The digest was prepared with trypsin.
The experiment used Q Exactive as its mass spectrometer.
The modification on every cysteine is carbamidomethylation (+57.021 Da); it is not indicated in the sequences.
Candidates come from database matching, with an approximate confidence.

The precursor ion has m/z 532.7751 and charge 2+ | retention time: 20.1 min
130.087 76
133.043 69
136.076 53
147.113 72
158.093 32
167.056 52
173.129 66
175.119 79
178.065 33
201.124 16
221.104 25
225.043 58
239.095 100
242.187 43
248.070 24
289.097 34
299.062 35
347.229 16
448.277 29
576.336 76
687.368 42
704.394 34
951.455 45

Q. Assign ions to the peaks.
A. 147.113 -> y1+ | 347.229 -> y3+ | 448.277 -> y4+ | 576.336 -> y6+ | 704.394 -> y7+ | 951.455 -> y9+ | 201.124 -> b2+ | 130.087 -> y1-NH3+ | 242.187 -> y2-H2O+ | 687.368 -> y7-NH3+ | 173.129 -> a2+ | 248.070 -> int SC | 289.097 -> int CQ | 133.043 -> imm. C(cam)

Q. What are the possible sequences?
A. ISCQGATSIK - 0.99